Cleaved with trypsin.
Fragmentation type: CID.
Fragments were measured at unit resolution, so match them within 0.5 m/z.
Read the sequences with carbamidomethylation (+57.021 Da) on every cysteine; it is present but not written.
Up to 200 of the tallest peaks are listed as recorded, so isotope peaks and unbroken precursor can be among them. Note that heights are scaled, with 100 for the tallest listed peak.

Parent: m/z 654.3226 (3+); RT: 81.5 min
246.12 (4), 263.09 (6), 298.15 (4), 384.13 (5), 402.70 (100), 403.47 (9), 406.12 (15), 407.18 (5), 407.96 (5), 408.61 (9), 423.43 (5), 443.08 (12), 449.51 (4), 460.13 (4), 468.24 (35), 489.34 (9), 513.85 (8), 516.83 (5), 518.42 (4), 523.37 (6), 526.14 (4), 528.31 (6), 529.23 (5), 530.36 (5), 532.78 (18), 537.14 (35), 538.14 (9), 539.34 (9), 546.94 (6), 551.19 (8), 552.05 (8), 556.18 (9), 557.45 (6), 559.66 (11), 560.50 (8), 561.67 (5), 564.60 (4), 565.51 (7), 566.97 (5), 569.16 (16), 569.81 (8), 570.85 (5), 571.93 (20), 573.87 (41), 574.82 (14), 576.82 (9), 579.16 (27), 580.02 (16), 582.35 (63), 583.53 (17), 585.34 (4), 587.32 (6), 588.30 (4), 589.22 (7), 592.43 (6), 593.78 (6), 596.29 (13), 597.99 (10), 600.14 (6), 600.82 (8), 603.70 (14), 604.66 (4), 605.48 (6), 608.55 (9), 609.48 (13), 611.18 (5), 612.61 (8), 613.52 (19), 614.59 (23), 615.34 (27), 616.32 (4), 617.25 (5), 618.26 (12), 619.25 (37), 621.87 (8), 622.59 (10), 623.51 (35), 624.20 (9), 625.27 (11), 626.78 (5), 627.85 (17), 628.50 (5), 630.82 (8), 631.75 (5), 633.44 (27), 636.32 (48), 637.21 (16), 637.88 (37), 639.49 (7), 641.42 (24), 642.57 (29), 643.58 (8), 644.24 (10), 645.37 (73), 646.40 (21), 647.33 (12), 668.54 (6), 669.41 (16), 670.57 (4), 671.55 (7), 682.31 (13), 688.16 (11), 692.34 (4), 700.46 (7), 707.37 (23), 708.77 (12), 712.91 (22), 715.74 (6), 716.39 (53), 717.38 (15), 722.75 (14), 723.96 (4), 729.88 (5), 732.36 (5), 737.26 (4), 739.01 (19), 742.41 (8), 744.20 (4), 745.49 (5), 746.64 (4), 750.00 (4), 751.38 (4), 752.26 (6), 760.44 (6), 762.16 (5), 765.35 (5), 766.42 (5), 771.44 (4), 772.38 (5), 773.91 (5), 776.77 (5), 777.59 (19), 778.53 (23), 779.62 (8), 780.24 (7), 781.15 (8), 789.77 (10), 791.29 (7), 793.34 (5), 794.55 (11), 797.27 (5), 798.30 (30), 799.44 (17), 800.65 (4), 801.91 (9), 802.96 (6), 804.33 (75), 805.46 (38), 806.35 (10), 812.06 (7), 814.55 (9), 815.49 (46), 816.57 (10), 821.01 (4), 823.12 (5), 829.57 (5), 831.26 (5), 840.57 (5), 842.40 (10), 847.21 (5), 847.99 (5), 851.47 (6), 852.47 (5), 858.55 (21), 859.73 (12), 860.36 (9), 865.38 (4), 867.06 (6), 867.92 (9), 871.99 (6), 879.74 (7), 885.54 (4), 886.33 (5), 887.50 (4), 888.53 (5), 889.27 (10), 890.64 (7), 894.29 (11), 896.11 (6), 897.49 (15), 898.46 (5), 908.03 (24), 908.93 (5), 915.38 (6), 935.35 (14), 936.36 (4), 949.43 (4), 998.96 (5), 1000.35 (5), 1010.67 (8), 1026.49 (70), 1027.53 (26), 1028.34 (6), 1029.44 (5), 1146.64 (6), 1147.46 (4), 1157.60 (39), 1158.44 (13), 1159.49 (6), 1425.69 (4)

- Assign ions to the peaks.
  406.12	y3
537.14	y4
707.37	y6
804.33	y7
402.70	y7++
935.35	y8
468.24	y8++
532.78	y9++
582.35	y10++
682.31	y12++
739.01	y13++
860.36	y15++
669.41	b6
798.30	b7
897.49	b8
1026.49	b9
1157.60	b10
579.16	b10++
627.85	b11++
712.91	b13++
778.53	b14++
637.88	y11-H2O++
407.18	y3 M+1
538.14	y4 M+1
670.57	b6 M+1
799.44	b7 M+1
805.46	y7 M+1
898.46	b8 M+1
936.36	y8 M+1
1027.53	b9 M+1
1158.44	b10 M+1

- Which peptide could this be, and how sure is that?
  {"LELELAEVEMPGLMACR": "99%"}

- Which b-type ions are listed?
  b6, b7, b8, b9, b10, b11, b13 and b14.